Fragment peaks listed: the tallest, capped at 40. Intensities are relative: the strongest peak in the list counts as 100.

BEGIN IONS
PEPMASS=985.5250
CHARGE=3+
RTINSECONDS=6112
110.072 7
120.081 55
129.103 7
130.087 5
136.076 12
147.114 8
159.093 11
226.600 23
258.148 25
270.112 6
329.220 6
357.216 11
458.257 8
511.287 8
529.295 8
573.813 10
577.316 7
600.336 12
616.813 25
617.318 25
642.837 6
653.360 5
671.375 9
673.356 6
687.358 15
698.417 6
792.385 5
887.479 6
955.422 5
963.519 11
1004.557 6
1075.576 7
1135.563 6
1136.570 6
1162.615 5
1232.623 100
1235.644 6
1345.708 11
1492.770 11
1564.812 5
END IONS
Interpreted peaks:
mz,ion
120.081,immonium F
129.103,y(1)-H2O
130.087,y(1)-NH3
147.114,y(1)
159.093,immonium W
258.148,b(3)
270.112,int(PGD)
329.220,a(4)
357.216,b(4)
458.257,b(5)
511.287,b(6)-H2O
529.295,b(6)
577.316,y(5)
600.336,b(7)
616.813,y(11)++
617.318,y(11)++ isotope
653.360,b(8)-H2O
671.375,b(8)
673.356,y(12)++
887.479,b(10)-H2O
963.519,y(8)
1004.557,b(11)
1075.576,b(12)
1135.563,y(10)
1136.570,y(10) isotope
1232.623,y(11)
1345.708,y(12)
1492.770,y(13)
Potential peptides: {"SGLVTAAASFVAASSAAFLPGDSWLSETIK": "strong, 90%"}
Modifications: none | Elemental formula: C134H208N32O43 | Error: +15.5 ppm | Observed mass: 2953.553 Da | Order not shown by the fragments: S1-L3, S9-V11, A13-A17, G21-D22, S23-L25, S26-I29

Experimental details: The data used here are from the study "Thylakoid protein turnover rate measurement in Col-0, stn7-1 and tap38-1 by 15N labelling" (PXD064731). Sample origin: Arabidopsis thaliana. Digest: trypsin. The mass spectrometer used was Orbitrap Exploris 240, with HCD as the fragmentation method.